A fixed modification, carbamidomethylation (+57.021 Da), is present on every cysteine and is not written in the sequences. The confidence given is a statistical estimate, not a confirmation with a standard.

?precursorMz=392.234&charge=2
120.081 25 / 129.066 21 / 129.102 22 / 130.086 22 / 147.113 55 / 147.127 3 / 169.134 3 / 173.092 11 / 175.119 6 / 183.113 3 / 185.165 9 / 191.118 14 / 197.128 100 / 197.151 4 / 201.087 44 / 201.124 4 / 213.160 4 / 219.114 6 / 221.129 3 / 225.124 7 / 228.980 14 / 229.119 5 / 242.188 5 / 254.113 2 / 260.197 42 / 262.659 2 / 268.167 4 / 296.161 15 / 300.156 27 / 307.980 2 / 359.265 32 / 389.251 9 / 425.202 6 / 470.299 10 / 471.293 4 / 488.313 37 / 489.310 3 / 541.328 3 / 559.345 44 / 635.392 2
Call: (-17.03)-QLAEIVK [0.70]; alternatively (-17.03)-QLAEVIK [0.20]
Measured neutral mass: 782.453 Da
Peaks accounted for under the best match:
120.081 25 (?) / 129.066 21 (?) / 129.102 22 (y1-H2O+) / 130.086 22 (y1-NH3+) / 147.113 55 (y1+) / 147.127 3 (?) / 169.134 3 (?) / 173.092 11 (int. AE-CO) / 175.119 6 (?) / 183.113 3 (?) / 185.165 9 (int. IV-CO) / 191.118 14 (?) / 197.128 100 (a2+) / 197.151 4 (?) / 201.087 44 (int. AE) / 201.124 4 (?) / 213.160 4 (int. IV) / 219.114 6 (?) / 221.129 3 (?) / 225.124 7 (b2+) / 228.980 14 (?) / 229.119 5 (?) / 242.188 5 (?) / 254.113 2 (?) / 260.197 42 (?) / 262.659 2 (?) / 268.167 4 (a3+) / 296.161 15 (b3+) / 300.156 27 (?) / 307.980 2 (?) / 359.265 32 (y3+) / 389.251 9 (?) / 425.202 6 (b4+) / 470.299 10 (y4-H2O+) / 471.293 4 (?) / 488.313 37 (y4+) / 489.310 3 (?) / 541.328 3 (?) / 559.345 44 (y5+) / 635.392 2 (?)

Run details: The sample: organism: Metallosphaera javensis; material: whole cells; treatment: none (host monoculture). enzyme=trypsin. Spectra were acquired by HCD fragmentation; the instrument was Orbitrap Exploris 480.